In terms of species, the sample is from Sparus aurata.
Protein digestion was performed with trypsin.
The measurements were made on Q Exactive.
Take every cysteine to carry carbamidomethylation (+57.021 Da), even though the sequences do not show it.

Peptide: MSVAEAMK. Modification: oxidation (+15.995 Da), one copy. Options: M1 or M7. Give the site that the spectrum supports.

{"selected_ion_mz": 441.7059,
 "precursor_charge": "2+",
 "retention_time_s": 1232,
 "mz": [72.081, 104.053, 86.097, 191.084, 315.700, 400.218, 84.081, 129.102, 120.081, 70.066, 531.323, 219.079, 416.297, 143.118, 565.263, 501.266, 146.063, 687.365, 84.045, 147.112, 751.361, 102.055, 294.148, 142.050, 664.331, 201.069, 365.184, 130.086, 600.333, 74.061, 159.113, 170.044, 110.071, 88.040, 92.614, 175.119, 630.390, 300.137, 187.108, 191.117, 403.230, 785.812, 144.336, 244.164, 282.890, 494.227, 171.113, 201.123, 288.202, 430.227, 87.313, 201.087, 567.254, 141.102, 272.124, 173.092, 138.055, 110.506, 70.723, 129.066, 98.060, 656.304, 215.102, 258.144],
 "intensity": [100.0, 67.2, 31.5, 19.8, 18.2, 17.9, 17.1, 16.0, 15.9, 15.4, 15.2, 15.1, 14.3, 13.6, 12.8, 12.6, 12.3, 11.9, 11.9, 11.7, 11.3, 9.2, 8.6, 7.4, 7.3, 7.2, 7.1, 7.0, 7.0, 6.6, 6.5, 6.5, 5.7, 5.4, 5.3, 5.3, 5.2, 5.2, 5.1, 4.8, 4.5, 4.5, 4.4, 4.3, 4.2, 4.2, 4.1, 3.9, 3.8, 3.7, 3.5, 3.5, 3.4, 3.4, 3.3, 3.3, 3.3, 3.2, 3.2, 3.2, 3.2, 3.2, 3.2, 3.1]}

M7 bears the modification, and the peptide is MSVAEAM[+15.9949]K. Ion(s) b2 at 219.079, y5 at 565.263 and y7 at 751.361: match for M7, no match for M1.

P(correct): 99%
Assigned peaks: {"imm(V)": 72.081, "imm(E-18)": 84.045, "imm(K-17)": 84.081, "imm(E)": 102.055, "imm(M)": 104.053, "y1-18": 129.102, "y1-17": 130.086, "VA-28 internal": 143.118, "y1": 147.112, "SV-28 internal": 159.113, "VA internal": 171.113, "AE-28 internal": 173.092, "SV internal": 187.108, "a2": 191.084, "b2-18": 201.069, "AE internal": 201.087, "b2": 219.079, "SVA internal": 258.144, "AEA internal": 272.124, "y2": 294.148, "b3-18": 300.137, "y3": 365.184, "y4-64": 430.227, "y4": 494.227, "y5-64": 501.266, "y5": 565.263, "y6-64": 600.333, "y6": 664.331, "y7-64": 687.365, "y7": 751.361}